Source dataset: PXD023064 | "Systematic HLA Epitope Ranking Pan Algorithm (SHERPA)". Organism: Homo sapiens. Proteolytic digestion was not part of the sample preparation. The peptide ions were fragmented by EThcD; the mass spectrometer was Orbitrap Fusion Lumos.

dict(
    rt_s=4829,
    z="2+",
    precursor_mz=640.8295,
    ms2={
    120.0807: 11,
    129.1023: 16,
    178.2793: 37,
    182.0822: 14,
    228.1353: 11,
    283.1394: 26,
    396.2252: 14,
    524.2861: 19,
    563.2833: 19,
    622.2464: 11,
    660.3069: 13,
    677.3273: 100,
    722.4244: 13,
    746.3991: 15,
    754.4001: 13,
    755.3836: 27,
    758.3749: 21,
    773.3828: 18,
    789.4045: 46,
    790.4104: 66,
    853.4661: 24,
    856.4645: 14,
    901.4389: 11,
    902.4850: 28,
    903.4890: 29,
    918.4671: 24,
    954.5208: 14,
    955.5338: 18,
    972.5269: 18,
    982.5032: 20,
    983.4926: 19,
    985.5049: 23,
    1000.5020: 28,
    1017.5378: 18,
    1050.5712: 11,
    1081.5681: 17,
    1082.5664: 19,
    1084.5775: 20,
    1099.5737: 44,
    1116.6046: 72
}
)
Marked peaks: y(1) +Y (182.0822); y(8) (903.4890); y(9) +F (1050.5712); b(6) (660.3069); b(7) +I (773.3828); b(8) +Q (901.4389); b(9) +V (1000.5020); b(10) +V (1099.5737); c(5) (563.2833); c(6) +N (677.3273); c(7) +I (790.4104); c(8) +Q (918.4671); c(9) +V (1017.5378); c(10) +V (1116.6046); y(7)-NH3 (789.4045); b(7)-H2O (755.3836); b(9)-H2O (982.5032); b(9)-NH3 (983.4926); b(10)-H2O (1081.5681); b(10)-NH3 (1082.5664); internal NI (228.1353); internal PAN (283.1394); internal PANI (396.2252); internal PANIQ (524.2861); imm(F) (120.0807)
Suggested sequence: ETFPANIQVVY (prob. 0.99)
Mods: none
Theoretical neutral mass: 1279.6449 Da
Intensity explained: 71%
Cleavages seen: 8 of 10
From protein: Proteasome adapter and scaffold protein ECM29 (ECPAS, Q5VYK3)
Protein's organism: Homo sapiens
Order not fixed by the main ion series: E1-T2, P4-A5